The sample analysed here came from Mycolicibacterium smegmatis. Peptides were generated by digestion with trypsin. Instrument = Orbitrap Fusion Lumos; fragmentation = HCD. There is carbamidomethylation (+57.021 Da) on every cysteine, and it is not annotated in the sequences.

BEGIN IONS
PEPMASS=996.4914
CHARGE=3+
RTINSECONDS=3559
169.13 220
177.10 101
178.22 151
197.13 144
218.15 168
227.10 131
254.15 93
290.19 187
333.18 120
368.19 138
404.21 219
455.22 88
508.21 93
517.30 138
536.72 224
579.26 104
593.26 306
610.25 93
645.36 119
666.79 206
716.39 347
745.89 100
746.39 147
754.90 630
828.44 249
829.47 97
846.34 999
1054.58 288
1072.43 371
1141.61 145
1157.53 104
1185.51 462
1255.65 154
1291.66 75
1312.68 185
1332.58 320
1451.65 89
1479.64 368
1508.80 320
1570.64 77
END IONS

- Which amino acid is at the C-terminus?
  That is lysine (K).

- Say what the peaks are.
  b7 at 846.34 | y16++ at 754.90 | b10 at 1185.51 | b9 at 1072.43 | b12 at 1479.64 | y7 at 716.39 | y16 at 1508.80 | b11 at 1332.58 | b10++ at 593.26 | y11 at 1054.58 | y17++ at 828.44 | b9++ at 536.72 | PV-CO internal at 169.13 | y4 at 404.21 | b11++ at 666.79 | y14 at 1312.68 | y2 at 218.15 | y13 at 1255.65 | y16-NH3++ at 746.39 | y12 at 1141.61 | PV internal at 197.13 | PVGN internal at 368.19 | y5 at 517.30 | PE internal at 227.10 | y3 at 333.18 | y6 at 645.36 | a10 at 1157.53 | y16-H2O++ at 745.89 | y8 at 829.47 | PVG internal at 254.15 | a12 at 1451.65 | PVGNS internal at 455.22

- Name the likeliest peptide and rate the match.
    AVCRDEDPELFFPVGNSGPALAQIADAK - 99%

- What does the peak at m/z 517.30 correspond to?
  mz=517.30; ion=y5; description=the last 5 residues (IADAK), charge 1+

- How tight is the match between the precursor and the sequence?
  +1.0 ppm, based on a calculated m/z of 996.4904.